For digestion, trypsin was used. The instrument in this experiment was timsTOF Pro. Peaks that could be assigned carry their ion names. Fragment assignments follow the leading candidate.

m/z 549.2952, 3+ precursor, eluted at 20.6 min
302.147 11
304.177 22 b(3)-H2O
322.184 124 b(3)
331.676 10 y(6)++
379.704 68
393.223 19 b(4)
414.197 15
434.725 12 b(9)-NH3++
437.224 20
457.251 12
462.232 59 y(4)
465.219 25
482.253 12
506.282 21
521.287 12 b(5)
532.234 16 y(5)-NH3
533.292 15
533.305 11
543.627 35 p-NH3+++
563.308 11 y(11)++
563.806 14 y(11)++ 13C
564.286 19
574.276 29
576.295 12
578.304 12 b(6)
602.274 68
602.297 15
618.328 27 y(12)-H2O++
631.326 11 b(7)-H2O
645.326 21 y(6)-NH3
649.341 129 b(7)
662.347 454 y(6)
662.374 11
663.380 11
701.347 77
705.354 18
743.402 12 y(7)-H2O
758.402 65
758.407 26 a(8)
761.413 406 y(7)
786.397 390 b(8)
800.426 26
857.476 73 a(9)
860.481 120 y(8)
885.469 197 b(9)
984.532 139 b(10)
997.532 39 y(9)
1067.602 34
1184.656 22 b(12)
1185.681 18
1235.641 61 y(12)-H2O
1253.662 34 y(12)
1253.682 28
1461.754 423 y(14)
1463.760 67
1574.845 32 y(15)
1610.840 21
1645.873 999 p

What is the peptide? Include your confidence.
ALHAQGAHVVLSGTRE
Match confidence: confident
Not ruled out: n/a

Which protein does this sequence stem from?
3-oxoacyl-[acyl-carrier-protein] reductase (CCNA_01747, A0A0H3C8Q3), residues 25 to 40.